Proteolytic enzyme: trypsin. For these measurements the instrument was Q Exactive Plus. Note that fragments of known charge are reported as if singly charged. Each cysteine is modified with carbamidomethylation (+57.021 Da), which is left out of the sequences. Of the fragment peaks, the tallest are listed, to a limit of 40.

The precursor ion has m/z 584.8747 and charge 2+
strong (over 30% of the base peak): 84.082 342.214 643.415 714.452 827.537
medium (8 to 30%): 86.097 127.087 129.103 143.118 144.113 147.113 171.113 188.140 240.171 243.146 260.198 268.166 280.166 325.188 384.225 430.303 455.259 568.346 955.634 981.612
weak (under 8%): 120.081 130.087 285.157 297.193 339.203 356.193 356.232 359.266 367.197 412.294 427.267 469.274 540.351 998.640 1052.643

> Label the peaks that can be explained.
147.113,y1
260.198,y2
359.266,y3
430.303,y4
643.415,y7
714.452,y8
827.537,y9
998.640,y10
171.113,b2
342.214,b3
129.103,y1-H2O
130.087,y1-NH3
412.294,y4-H2O
981.612,y10-NH3
1052.643,y11-NH3
325.188,b3-NH3
143.118,a2
243.146,internal AK[Carbamyl]
285.157,internal AGGV
356.232,internal AK[Carbamyl]L
427.267,internal AK[Carbamyl]LA
84.082,imm. K-NH3
86.097,imm. L/I

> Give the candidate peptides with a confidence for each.
VAK[Carbamyl]LAGGVAVIK
How sure: highly likely, 90%

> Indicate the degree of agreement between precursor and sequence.
The calculated m/z is 584.8742, so the error is +0.8 ppm.

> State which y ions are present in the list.
y1, y2, y3, y4, y7, y8, y9 and y10.

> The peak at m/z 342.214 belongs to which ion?
At m/z 342.214: b3, corresponding to the first 3 residues (VAK), charge 1+.

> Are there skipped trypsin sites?
None present.